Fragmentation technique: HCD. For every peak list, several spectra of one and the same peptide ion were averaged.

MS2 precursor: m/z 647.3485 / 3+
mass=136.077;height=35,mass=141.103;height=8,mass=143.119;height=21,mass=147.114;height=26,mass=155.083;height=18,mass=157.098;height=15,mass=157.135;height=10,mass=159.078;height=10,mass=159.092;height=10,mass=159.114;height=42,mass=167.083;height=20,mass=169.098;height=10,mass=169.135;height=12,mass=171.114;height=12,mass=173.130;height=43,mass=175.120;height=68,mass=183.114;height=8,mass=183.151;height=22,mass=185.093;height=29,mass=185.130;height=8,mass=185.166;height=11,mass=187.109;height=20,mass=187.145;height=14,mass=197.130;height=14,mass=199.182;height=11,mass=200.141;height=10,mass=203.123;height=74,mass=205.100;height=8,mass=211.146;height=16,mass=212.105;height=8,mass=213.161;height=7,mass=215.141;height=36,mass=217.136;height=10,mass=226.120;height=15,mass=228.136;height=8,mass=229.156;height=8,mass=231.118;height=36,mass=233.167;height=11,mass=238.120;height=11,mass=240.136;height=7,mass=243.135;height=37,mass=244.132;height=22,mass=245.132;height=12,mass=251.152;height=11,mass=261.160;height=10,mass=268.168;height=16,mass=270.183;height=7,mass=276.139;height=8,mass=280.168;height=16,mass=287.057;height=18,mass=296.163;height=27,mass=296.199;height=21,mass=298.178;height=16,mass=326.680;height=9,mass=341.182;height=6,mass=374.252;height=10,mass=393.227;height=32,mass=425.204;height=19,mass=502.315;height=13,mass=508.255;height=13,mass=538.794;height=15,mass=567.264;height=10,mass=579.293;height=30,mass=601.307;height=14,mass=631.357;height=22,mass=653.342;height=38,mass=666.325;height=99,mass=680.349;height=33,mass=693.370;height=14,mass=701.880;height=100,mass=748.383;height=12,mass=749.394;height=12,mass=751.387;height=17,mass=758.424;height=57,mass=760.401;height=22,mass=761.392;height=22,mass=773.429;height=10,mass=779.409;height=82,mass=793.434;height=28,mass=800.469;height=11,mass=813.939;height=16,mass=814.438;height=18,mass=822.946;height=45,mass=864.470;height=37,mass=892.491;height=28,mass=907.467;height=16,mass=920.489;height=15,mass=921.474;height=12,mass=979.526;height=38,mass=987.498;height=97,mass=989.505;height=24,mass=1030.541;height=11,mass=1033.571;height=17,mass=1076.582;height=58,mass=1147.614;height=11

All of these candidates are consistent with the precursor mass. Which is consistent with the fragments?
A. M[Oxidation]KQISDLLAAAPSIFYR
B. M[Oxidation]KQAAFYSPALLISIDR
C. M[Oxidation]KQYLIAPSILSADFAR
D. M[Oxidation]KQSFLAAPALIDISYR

Answer: C, M[Oxidation]KQYLIAPSILSADFAR.

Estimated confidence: 99%
Peak labels:
- imm(Y), 136.077
- y1, 175.120
- b2, 276.139
- internal PSI-H2O, 280.168
- internal PSI, 298.178
- y3, 393.227
- y4, 508.255
- y10 2+, 538.794
- b4, 567.264
- y5, 579.293
- y6, 666.325
- b5, 680.349
- y7-H2O, 761.392
- y7, 779.409
- b6, 793.434
- b7-CH4SO, 800.469
- b7, 864.470
- y8, 892.491
- y9, 979.526
- b9-H2O, 1030.541
- y10, 1076.582
- y11, 1147.614